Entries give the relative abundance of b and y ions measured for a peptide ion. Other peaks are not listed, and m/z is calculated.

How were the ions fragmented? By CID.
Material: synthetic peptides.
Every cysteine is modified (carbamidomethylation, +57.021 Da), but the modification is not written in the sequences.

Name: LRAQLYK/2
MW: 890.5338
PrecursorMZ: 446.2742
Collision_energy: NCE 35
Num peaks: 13
147.113 15 y1+
270.192 3 b2+
291.690 8 b5++
310.176 22 y2+
341.230 1 b3+
373.221 2 b6++
389.732 2 y6++
423.260 7 y3+
469.288 12 b4+
551.319 1 y4+
582.372 72 b5+
622.356 11 y5+
745.436 100 b6+

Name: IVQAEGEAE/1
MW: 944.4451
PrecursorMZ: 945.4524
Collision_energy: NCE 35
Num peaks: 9
341.218 3 b3+
412.255 4 b4+
534.204 8 y5+
541.298 22 b5+
598.320 10 b6+
605.241 15 y6+
727.362 72 b7+
733.300 17 y7+
798.399 100 b8+

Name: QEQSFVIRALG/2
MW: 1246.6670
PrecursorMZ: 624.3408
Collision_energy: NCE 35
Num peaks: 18
258.108 4 b2+
386.167 4 b3+
416.262 35 y4+
473.199 4 b4+
494.764 8 b8++
495.790 4 y9++
529.346 37 y5+
530.283 83 b9++
560.311 8 y10++
586.825 100 b10++
628.414 10 y6+
719.336 6 b6+
775.482 10 y7+
832.420 6 b7+
862.515 13 y8+
988.521 4 b8+
990.573 12 y9+
1059.558 6 b9+

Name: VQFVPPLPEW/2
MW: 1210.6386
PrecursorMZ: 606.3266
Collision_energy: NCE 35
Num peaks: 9
228.134 3 b2+
375.203 11 b3+
431.193 46 y3+
474.271 66 b4+
571.324 1 b5+
641.329 2 y5+
738.382 100 y6+
781.461 54 b7+
1007.556 2 b9+

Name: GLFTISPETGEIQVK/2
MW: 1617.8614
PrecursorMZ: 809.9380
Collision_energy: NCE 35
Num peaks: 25
318.181 1 b3+
374.240 4 y3+
419.229 5 b4+
487.324 7 y4+
532.313 12 b5+
544.285 1 y10++
616.366 1 y5+
619.345 11 b6+
651.351 4 y12++
673.388 5 y6+
716.398 1 b7+
724.885 8 y13++
774.436 4 y7+
781.427 1 y14++
845.440 2 b8+
903.478 2 y8+
946.488 2 b9+
1000.531 62 y9+
1087.563 100 y10+
1132.552 3 b11+
1200.647 10 y11+
1245.636 6 b12+
1301.695 4 y12+
1373.695 5 b13+
1472.763 7 b14+